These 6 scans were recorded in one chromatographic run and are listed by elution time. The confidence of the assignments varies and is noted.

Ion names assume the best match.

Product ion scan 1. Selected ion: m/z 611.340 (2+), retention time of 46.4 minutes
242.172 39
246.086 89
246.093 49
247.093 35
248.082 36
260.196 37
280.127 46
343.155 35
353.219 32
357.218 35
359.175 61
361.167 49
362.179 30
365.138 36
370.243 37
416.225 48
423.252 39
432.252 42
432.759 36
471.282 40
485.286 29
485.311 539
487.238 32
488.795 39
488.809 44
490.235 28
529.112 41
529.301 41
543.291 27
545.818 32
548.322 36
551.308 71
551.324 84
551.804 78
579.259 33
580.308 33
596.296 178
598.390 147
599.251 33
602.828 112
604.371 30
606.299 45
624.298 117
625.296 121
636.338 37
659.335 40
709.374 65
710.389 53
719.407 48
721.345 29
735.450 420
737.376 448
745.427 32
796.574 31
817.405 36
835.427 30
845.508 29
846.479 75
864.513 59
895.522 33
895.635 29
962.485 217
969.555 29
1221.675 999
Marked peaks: [(246.093, "b2"), (260.196, "y2"), (359.175, "b3"), (370.243, "y3-H2O"), (432.252, "y7²⁺"), (485.311, "y4"), (487.238, "b4"), (488.795, "y8²⁺"), (545.818, "y9²⁺"), (596.296, "a5"), (598.390, "y5"), (602.828, "parent-NH3²⁺"), (624.298, "b5"), (735.450, "y6"), (737.376, "b6"), (817.405, "b7-NH3"), (846.479, "y7-NH3"), (962.485, "b8"), (1221.675, "parent")]
Candidates: {"MNLQHIPQIK": "99%"}
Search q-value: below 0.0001
Stretches of unproven order: P7-Q8, I9-K10

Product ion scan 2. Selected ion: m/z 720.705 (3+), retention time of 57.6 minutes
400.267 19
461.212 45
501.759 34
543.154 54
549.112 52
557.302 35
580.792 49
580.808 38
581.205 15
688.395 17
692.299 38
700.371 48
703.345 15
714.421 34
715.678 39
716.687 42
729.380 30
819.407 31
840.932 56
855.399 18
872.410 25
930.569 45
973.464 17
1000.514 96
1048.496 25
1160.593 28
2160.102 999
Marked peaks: [(557.302, "y10²⁺"), (703.345, "y6"), (729.380, "b12²⁺"), (1000.514, "y9"), (1160.593, "b9"), (2160.102, "parent")]
Candidates: {"RC(+57.02)NLM(+15.99)LDKIPTVPMAQEK": "60%"}

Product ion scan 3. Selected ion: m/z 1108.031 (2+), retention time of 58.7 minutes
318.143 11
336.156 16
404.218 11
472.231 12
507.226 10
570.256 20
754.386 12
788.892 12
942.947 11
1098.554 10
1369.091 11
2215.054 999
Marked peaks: [(318.143, "b3-H2O"), (336.156, "b3"), (570.256, "b5"), (754.386, "b7"), (2215.054, "parent")]
Candidates: {"YTAYAALSNAC(+57.02)LYEGTYRK": "60%"}

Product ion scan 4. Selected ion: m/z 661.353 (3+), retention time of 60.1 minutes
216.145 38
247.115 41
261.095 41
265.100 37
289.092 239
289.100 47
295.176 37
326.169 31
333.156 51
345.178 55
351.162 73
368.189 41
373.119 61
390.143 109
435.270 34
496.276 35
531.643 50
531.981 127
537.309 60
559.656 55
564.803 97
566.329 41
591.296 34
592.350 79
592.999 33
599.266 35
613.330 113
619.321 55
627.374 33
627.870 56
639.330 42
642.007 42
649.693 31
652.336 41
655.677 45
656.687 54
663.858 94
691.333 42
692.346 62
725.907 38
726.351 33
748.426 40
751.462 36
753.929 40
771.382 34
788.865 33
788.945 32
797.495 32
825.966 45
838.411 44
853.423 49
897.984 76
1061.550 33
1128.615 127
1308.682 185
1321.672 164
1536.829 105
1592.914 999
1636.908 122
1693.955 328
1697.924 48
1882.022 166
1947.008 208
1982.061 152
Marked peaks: [(289.100, "b2"), (373.119, "b3-NH3"), (390.143, "b3"), (435.270, "y7²⁺"), (531.643, "y14³⁺"), (627.374, "y11²⁺"), (655.677, "parent-NH3³⁺"), (748.426, "y13²⁺"), (751.462, "y6-NH3"), (1592.914, "y14"), (1693.955, "y15"), (1982.061, "parent")]
Candidates: {"C(+57.02)QTPELAAEITVQPIRR": "90%"}
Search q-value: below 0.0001
From protein: Uroporphyrinogen decarboxylase (hemE, A5FLE7)
Position in protein: 47-63
Stretches of unproven order: C1-Q2, E5-L6, A7-I10, T11-R17

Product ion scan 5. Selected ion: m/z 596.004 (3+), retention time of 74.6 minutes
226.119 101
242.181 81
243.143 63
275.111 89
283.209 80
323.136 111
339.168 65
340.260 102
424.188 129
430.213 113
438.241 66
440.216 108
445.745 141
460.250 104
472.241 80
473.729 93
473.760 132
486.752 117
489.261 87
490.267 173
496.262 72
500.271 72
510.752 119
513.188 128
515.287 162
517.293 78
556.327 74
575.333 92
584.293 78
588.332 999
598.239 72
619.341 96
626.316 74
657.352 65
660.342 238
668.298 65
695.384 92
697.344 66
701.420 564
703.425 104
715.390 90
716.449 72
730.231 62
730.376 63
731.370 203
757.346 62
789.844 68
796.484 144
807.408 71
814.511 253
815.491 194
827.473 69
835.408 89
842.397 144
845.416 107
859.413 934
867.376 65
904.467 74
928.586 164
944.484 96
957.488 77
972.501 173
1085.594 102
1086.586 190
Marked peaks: [(243.143, "y2-H2O"), (340.260, "int LLL"), (430.213, "b8²⁺"), (472.241, "y4-NH3"), (486.752, "b9²⁺"), (489.261, "y4"), (515.287, "b5"), (584.293, "b6-H2O"), (588.332, "y5"), (701.420, "y6"), (730.376, "b7"), (796.484, "y7-H2O"), (814.511, "y7"), (842.397, "b8-NH3"), (859.413, "b8"), (972.501, "b9"), (1085.594, "b10")]
Candidates: {"KLSDASQELLLVLDNK": "90%"}
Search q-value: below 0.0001
Stretches of unproven order: K1-A5, S6-Q7, L13-K16

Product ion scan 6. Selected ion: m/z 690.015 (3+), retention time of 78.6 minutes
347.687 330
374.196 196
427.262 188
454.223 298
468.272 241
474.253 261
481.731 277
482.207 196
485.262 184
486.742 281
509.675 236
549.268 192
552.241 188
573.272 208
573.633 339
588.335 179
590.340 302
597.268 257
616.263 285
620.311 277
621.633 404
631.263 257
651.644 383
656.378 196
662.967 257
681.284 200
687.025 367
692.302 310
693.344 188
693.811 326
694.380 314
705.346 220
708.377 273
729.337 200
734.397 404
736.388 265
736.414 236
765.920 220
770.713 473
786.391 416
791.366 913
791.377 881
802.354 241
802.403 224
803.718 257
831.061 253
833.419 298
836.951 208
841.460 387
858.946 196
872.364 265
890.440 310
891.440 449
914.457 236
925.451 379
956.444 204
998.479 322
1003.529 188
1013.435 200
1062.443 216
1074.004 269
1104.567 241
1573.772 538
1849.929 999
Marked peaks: [(620.311, "y5"), (791.377, "y7"), (858.946, "y16-H2O²⁺"), (890.440, "y8"), (925.451, "y17²⁺"), (1003.529, "y9"), (1104.567, "y10"), (1849.929, "y17")]
Candidates: {"AFDFGQLNATLVGNINDMK": "90%"}
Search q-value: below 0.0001
From protein: Iron complex outermembrane recepter protein (SAMN05444388_105210, A0A1M5P2F0)
Position in protein: 776-794
Stretches of unproven order: A1-F2, D3-A9, G13-N14, I15-K19

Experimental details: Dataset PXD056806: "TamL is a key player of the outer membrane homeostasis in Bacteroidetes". The sample under study is from Flavobacterium johnsoniae. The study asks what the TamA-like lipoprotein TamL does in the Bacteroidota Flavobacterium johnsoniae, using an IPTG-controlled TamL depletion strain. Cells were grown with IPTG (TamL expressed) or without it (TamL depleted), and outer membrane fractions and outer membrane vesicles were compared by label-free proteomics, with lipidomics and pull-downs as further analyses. Protease used: trypsin. Measured on timsTOF Pro.